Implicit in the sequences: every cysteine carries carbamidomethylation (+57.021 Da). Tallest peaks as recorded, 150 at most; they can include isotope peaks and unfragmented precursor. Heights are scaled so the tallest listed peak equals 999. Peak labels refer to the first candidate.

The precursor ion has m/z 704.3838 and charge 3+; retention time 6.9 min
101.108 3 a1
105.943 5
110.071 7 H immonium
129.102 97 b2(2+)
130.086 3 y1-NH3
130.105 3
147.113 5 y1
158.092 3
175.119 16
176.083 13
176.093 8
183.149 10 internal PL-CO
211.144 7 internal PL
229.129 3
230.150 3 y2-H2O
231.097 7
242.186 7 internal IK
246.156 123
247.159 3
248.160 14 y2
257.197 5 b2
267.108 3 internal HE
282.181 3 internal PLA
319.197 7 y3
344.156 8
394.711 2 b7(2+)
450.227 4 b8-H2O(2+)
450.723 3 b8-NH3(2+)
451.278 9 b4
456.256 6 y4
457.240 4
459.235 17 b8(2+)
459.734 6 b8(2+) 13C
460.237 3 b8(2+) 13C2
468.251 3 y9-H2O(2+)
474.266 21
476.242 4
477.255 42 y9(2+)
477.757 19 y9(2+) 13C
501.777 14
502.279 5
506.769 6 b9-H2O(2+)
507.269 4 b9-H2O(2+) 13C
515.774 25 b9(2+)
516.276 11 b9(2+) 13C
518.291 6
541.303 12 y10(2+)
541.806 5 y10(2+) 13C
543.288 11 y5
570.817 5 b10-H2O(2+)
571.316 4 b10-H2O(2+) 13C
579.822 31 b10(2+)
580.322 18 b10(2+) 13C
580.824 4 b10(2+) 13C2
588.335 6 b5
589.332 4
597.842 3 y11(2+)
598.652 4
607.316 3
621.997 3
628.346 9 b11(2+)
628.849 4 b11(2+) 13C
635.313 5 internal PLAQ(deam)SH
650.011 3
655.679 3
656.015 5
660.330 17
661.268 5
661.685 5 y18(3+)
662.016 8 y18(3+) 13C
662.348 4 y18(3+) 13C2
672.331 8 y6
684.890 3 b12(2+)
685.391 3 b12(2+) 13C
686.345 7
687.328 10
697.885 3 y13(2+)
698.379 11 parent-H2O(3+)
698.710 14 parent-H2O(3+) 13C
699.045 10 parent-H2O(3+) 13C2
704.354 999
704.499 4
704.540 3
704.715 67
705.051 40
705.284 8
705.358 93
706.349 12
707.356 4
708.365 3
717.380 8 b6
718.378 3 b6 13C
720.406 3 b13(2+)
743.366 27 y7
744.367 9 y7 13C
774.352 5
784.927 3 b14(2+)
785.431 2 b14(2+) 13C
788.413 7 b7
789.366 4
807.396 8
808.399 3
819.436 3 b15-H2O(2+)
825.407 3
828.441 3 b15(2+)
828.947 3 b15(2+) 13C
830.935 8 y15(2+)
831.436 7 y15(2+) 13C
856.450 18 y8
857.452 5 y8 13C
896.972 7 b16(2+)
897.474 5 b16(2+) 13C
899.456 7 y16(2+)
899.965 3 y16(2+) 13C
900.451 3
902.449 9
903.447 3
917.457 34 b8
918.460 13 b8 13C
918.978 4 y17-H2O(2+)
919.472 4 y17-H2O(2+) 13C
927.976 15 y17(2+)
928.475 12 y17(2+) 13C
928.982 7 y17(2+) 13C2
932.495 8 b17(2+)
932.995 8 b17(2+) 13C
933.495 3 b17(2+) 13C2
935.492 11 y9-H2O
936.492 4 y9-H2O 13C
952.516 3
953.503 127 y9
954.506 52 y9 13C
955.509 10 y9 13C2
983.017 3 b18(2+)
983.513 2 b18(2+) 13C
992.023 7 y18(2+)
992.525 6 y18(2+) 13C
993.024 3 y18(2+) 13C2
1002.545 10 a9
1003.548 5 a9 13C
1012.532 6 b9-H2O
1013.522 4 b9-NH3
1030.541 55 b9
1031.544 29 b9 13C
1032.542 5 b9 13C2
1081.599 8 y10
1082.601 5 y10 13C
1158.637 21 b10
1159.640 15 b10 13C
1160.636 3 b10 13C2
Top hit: KKGHHEAEIKPLAQ(deam)SHATK (weak, 50%); KKGHHEAELKPLAQ(deam)SHATK (weak, 50%)
The sequence fits with Ile and with Leu.
Observed mass: 2110.130 Da

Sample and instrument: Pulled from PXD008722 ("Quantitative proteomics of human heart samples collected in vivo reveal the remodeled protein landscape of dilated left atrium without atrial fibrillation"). Species sampled: Homo sapiens. Conditions of this sample: material: right atrium biopsy; clinical group: mitral valve regurgitation; fraction: 5. Enzymatic digestion was performed using trypsin. Fragmentation was carried out by HCD, with Q Exactive as the instrument.